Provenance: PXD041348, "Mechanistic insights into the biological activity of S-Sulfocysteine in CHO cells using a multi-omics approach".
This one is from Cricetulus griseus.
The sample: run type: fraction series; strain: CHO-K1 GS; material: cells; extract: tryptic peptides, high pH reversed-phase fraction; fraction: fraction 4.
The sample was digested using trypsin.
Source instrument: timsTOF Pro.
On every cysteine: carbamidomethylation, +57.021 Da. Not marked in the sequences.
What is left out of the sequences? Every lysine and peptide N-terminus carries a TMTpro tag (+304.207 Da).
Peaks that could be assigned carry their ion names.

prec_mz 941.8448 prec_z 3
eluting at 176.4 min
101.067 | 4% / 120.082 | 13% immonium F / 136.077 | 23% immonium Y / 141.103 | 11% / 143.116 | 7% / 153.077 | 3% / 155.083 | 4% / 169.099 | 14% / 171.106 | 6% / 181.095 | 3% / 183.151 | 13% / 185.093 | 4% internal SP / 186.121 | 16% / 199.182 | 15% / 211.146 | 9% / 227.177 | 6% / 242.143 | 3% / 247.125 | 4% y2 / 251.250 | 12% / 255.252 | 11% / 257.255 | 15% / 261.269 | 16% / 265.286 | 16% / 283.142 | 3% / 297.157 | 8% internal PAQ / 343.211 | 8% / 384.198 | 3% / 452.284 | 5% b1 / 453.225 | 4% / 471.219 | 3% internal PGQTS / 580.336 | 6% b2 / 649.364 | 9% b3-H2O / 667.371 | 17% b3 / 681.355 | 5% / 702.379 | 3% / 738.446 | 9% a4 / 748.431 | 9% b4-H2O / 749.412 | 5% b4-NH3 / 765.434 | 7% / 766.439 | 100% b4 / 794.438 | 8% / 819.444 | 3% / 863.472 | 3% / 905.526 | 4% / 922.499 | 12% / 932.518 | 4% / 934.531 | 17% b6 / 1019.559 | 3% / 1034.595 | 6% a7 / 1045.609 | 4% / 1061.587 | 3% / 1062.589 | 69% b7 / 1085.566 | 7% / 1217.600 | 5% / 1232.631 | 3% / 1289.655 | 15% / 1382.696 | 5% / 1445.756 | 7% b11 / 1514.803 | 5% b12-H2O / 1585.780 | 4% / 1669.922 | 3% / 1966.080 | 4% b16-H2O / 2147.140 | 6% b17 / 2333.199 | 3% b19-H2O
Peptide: FQSVPAQPGQTSPLLQYFGILLD (fairly high)
Modified residues: only the fixed ones | Chemical formula: C126[13C]7H204N28[15N]2O37 | Bonds covered: 9 of 22 | Peptide ends: one end was not made by the enzyme